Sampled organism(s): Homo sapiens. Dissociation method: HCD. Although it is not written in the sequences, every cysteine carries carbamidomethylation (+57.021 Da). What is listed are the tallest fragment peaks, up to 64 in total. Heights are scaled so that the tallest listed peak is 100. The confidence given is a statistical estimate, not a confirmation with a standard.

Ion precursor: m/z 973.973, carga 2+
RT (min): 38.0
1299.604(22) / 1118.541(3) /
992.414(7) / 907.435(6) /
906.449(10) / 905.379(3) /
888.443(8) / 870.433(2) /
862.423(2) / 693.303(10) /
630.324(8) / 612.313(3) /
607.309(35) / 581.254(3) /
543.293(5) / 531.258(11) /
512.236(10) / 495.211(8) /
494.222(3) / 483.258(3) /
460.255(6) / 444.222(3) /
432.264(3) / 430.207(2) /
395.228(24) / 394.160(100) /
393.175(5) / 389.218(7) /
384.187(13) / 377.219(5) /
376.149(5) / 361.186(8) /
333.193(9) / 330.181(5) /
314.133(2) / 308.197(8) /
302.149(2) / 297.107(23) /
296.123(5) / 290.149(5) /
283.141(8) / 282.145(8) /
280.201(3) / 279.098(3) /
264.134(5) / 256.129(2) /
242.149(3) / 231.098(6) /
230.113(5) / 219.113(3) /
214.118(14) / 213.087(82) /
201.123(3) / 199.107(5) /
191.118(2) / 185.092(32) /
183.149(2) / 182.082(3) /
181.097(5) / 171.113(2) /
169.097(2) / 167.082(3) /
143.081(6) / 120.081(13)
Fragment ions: {"immonium F": 120.081, "b2": 143.081, "y1": 182.082, "b3": 214.118, "SPP-H2O internal": 264.134, "y2-H2O": 279.098, "SPP internal": 282.145, "AAF internal": 290.149, "DPT-H2O internal": 296.123, "y2": 297.107, "PPL internal": 308.197, "DPT internal": 314.133, "a4": 333.193, "b4": 361.186, "y3-H2O": 376.149, "AAFV internal": 389.218, "y3": 394.160, "SPPL internal": 395.228, "b5": 460.255, "y4": 495.211, "PDPTT internal": 512.236, "b6-H2O": 543.293, "PPLSPD internal": 607.309, "b7-H2O": 630.324, "y6": 693.303, "y8": 905.379, "y9": 992.414, "y12": 1299.604}
Candidate sequences:
1. AAAFVTSPPLSPDPTTPDY (confidence 99%)
Molecular formula: C89H131N19O30 | Monoisotopic mass: 1945.9309 Da | Observed mass: 1945.931 Da | Stretches of unproven order: T6-S7, P8-L10, P12-D13, P14-T15